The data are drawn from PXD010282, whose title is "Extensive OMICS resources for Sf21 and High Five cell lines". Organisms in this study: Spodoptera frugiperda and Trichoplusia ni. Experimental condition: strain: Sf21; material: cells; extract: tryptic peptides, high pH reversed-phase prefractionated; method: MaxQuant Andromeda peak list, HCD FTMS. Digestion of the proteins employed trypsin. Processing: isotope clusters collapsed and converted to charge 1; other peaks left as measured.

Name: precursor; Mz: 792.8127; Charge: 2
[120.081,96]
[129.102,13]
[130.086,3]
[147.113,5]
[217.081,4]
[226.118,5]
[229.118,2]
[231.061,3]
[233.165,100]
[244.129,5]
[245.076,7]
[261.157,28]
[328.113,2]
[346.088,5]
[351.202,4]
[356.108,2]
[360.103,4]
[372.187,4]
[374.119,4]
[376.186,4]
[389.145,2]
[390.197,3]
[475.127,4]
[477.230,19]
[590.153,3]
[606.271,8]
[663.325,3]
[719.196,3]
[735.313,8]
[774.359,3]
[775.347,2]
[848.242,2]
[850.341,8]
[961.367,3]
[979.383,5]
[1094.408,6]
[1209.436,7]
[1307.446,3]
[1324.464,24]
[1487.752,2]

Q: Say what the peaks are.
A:
- y1, 147.11
- y3, 390.20
- y4, 477.23
- y5, 606.27
- y6, 735.31
- y7, 850.34
- y8, 979.38
- y9, 1094.41
- y10, 1209.44
- b2, 261.16
- b3, 376.19
- b11, 1324.46
- y1-H2O, 129.10
- y1-NH3, 130.09
- y2-NH3, 244.13
- y3-H2O, 372.19
- y8-H2O, 961.37
- y11-NH3, 1307.45
- a2, 233.17
- internal ES, 217.08
- internal ID, 229.12
- internal DD, 231.06
- internal DE, 245.08
- internal DDD, 346.09
- internal EDE-H2O, 356.11
- internal DDE, 360.10
- internal EDE, 374.12
- internal DDDE, 475.13
- Imm-F, 120.08

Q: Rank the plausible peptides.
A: FIDDDEDEESENK (prob. 99%)

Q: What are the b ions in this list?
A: b2, b3 and b11.